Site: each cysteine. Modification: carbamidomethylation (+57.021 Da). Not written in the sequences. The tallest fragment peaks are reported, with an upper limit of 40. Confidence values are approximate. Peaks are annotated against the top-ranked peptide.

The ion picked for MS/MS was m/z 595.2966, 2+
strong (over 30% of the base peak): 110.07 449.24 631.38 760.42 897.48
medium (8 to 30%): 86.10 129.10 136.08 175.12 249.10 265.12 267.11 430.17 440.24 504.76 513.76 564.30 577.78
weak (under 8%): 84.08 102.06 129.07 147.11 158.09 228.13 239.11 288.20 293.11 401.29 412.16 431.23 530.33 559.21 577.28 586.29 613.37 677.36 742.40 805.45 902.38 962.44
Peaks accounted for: 175.12 = y1; 288.20 = y2; 401.29 = y3; 530.33 = y4; 631.38 = y5; 760.42 = y6; 897.48 = y7; 449.24 = y7(2+); 513.76 = y8(2+); 293.11 = b2; 430.17 = b3; 559.21 = b4; 158.09 = y1-NH3; 613.37 = y5-H2O; 742.40 = y6-H2O; 440.24 = y7-H2O(2+); 504.76 = y8-H2O(2+); 412.16 = b3-H2O; 265.12 = a2; 586.29 = parent-H2O(2+); 239.11 = internal EH-CO; 249.10 = internal EH-H2O; 267.11 = internal EH; 86.10 = immonium L/I; 102.06 = immonium E; 110.07 = immonium H; 136.08 = immonium Y
Match: YEHETELLR
Confidence: near certain
Modified residues: none; Calculated mass: 1188.5775 Da; Explained intensity: 87%; Bonds covered: 8 of 8; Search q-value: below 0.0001; Precursor neutral mass: 1188.579 Da

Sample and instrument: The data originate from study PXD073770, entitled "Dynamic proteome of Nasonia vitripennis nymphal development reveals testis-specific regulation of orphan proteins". Taxonomy: Nasonia vitripennis. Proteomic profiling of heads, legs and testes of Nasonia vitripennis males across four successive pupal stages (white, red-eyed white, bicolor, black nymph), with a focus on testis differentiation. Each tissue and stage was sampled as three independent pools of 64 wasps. The digest was prepared with trypsin. Note that the instrument was Q Exactive HF.